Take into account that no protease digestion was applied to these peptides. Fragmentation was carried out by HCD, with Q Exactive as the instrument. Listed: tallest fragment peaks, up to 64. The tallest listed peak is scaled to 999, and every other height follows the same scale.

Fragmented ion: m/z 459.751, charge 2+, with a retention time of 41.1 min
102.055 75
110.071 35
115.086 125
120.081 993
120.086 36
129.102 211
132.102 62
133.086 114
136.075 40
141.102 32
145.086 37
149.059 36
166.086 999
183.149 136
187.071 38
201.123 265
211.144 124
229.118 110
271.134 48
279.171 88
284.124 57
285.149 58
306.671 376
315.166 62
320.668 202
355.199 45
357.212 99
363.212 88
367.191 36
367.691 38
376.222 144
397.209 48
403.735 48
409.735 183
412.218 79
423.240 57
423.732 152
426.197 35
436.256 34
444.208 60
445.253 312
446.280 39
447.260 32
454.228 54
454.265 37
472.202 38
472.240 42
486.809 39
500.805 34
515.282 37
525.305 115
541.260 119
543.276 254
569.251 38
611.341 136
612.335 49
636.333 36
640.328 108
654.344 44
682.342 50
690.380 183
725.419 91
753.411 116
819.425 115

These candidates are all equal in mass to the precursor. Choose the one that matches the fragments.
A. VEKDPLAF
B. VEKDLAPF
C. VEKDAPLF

The peptide is VEKDAPLF (C).

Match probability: 99%
Fragment matches: 102.055 Imm-E; 120.081 Imm-F; 166.086 y1; 183.149 int. PL-CO; 187.071 int. DA; 201.123 a2; 211.144 int. PL; 229.118 b2; 279.171 y2; 284.124 int. DAP; 315.166 int. KDA; 320.668 b6^2; 357.212 b3; 376.222 y3; 397.209 int. DAPL; 412.218 int. KDAP; 444.208 int. EKDA; 447.260 y4; 454.228 b4-H2O; 472.240 b4; 515.282 a5; 543.276 b5; 612.335 a6; 640.328 b6; 690.380 y6; 725.419 a7; 753.411 b7; 819.425 y7